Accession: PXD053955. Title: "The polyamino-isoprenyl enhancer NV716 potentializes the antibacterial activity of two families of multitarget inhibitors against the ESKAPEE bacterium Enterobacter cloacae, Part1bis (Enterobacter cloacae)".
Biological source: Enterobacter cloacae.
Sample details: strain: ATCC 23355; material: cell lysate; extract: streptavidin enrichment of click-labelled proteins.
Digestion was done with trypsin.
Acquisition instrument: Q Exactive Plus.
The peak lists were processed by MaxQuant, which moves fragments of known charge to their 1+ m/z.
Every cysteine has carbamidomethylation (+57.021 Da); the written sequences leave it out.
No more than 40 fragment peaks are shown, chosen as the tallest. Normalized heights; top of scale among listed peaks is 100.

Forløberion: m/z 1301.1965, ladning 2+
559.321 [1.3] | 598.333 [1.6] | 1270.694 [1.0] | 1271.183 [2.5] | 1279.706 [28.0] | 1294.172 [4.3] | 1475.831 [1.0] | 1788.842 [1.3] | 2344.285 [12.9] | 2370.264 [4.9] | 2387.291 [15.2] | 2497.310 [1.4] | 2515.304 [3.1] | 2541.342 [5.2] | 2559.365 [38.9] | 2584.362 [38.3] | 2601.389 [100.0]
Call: VDLNRPMK(carb)EILAQLSQYPVSTR, outside chance
Explained peaks:
p+	2601.389
y20+	2387.291
y20-NH3+	2370.264
b5+	598.333
y5+	559.321
y13+	1475.831